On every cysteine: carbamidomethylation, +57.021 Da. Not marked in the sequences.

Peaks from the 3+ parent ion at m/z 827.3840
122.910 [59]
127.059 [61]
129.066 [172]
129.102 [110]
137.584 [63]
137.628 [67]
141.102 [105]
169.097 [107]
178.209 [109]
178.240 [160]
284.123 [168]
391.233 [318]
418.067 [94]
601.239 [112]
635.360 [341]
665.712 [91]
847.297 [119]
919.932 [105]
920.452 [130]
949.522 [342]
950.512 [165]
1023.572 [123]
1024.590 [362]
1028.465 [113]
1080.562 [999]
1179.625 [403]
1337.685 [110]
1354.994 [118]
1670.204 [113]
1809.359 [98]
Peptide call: GAEPADTTDGNNSAVMGEKPFPFK
Confidence: 90%
Close rivals: nothing close
Elemental formula: C107H162N28O38S; Calculated mass: 2479.1326 Da; Intensity explained: 60%; Neutral mass: 2479.130 Da; Residues whose order the peaks leave open: G1-A2, E3-T7, T8-N12, S13-A14, G17-K19, P20-F21, P22-K24
Annotated peaks: b2 129.07 | y1-H2O 129.10 | int PA-CO 141.10 | int PA 169.10 | int PAD 284.12 | y3 391.23 | y5 635.36 | y17^2 919.93 | y8 949.52 | y9 1080.56 | y10 1179.63 | y12 1337.69

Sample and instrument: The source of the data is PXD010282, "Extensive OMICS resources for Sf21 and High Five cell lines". Organisms in this study: Spodoptera frugiperda and Trichoplusia ni. The sample: strain: High Five; material: cells; extract: tryptic peptides, high pH reversed-phase prefractionated; method: MaxQuant Andromeda peak list, HCD FTMS. Digestion: trypsin. Peaks come from MaxQuant's processed lists, in which most multiply charged fragments are given as 1+.